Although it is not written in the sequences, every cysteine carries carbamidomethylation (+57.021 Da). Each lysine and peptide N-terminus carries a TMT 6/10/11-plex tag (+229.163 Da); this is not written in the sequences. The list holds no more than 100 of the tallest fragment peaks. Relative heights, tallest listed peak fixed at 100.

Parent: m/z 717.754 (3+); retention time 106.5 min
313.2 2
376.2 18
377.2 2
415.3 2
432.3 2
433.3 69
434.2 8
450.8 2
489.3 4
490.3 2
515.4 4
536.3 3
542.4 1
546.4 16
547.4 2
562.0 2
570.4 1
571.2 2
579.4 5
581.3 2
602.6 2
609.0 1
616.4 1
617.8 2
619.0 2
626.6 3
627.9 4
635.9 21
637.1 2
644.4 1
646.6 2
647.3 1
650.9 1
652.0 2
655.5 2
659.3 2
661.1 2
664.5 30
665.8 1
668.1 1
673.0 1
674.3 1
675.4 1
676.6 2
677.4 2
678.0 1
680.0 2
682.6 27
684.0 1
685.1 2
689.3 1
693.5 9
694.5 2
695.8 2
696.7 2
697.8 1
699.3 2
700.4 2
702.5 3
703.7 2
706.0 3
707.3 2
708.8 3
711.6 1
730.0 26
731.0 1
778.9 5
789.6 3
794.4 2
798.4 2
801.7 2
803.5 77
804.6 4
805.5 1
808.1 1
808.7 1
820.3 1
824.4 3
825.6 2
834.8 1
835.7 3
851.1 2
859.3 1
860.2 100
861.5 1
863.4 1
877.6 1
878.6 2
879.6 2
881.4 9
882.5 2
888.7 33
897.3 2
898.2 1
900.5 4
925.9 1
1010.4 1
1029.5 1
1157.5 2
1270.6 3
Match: ALQSTAVEQIGMFLGK
P(correct): 99%
Close rivals: nothing close
Backbone bonds with an ion: 9 of 15
From protein: Atypical kinase COQ8A, mitochondrial (COQ8A, Q8NI60)
Residues whose order the peaks leave open: A1-V7
Fragment matches: 376.2 = y1+, 377.2 = y1+ 13C, 415.3 = y2-H2O+, 433.3 = y2+, 434.2 = y2+ 13C, 515.4 = b8++, 546.4 = y3+, 547.4 = y3+ 13C, 579.4 = b9++, 635.9 = b10++, 664.5 = b11++, 693.5 = y4+, 694.5 = y4+ 13C, 730.0 = b12++, 803.5 = b13++, 824.4 = y5+, 860.2 = b14++, 881.4 = y6+, 888.7 = b15++, 900.5 = b7+, 1270.6 = b10+

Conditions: Material from Homo sapiens was analysed. Experimental condition: material: formalin-fixed paraffin-embedded tumour tissue; clinical group: soft tissue sarcoma; mixed: 10 sarcoma patient samples plus pooled reference; fraction: high-pH fraction 05. Cleaved with trypsin. The instrument was Orbitrap Fusion Lumos, and the fragmentation method was CID. Fragment masses are of low resolution, good to about 0.5 m/z.